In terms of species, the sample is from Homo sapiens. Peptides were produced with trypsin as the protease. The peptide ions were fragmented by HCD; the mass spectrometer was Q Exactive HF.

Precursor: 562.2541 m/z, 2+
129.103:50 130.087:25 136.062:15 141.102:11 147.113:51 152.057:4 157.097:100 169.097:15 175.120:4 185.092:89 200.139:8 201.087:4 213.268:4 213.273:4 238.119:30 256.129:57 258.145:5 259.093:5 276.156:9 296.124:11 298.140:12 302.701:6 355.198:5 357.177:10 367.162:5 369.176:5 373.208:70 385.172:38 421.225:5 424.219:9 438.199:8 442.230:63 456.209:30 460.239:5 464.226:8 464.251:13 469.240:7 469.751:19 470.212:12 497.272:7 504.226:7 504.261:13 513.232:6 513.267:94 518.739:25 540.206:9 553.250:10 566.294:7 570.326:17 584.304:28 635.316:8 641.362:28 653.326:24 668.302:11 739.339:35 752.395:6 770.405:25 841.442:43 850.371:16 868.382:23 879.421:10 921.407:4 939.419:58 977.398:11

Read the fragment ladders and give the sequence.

Taking the precursor at m/z 562.2541 with its charge of 2+, we get a neutral mass of 1122.494 Da.

y ions read from the C-terminal end; the starting point is water plus a proton (19.018):
y1 147.113: +128.095 = K
y2 276.156: +129.043 = E
y3 373.208: +97.052 = P
y4 540.206: +166.998 = S(+79.97)
y5 668.302: +128.096 = K
y6 739.339: +71.037 = A
y7 868.382: +129.043 = E
y8 939.419: +71.037 = A
How far from the last y ion to MH+? 184.08 = a gap, perhaps P + S

b series, N-terminal end first, starting from the mass of a proton (1.007):
b2 185.092: +184.085 = a gap, perhaps P + S
b3 256.129: +71.037 = A
b4 385.172: +129.043 = E
b5 456.209: +71.037 = A
b6 584.304: +128.095 = K
b ion 977.398: +393.094 = residues left unassigned
Mass difference, last b ion to MH+ minus H2O: 128.09 = K

So far the sequence reads (184.085 Da)AEAKS(ph)PEK, with masses in place of the unread parts.

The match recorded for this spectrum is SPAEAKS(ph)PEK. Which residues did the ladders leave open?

184.085 Da is SP, whose residues add up to 184.085.
Peptide mass: 1122.496 Da (calculated).

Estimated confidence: high, 99%
Peaks accounted for: {"129.103": "y1-H2O", "130.087": "y1-NH3", "141.102": "internal PA-CO", "147.113": "y1", "157.097": "a2", "169.097": "internal PA", "185.092": "b2", "200.139": "internal AK", "201.087": "internal AE", "238.119": "b3-H2O", "256.129": "b3", "258.145": "y2-H2O", "276.156": "y2", "298.140": "internal PAE", "355.198": "y3-H2O", "357.177": "a4", "367.162": "b4-H2O", "369.176": "internal PAEA", "373.208": "y3", "385.172": "b4", "421.225": "y8-H3PO4++", "438.199": "b5-H2O", "442.230": "y4-H3PO4", "456.209": "b5", "469.751": "y9-H3PO4++", "470.212": "y8++", "497.272": "internal PAEAK", "513.267": "p-H3PO4++", "518.739": "y9++", "540.206": "y4", "553.250": "p-H2O++", "566.294": "b6-H2O", "570.326": "y5-H3PO4", "584.304": "b6", "641.362": "y6-H3PO4", "653.326": "b7-H3PO4", "668.302": "y5", "739.339": "y6", "770.405": "y7-H3PO4", "841.442": "y8-H3PO4", "850.371": "y7-H2O", "868.382": "y7", "879.421": "b9-H3PO4", "921.407": "y8-H2O", "939.419": "y8", "977.398": "b9"}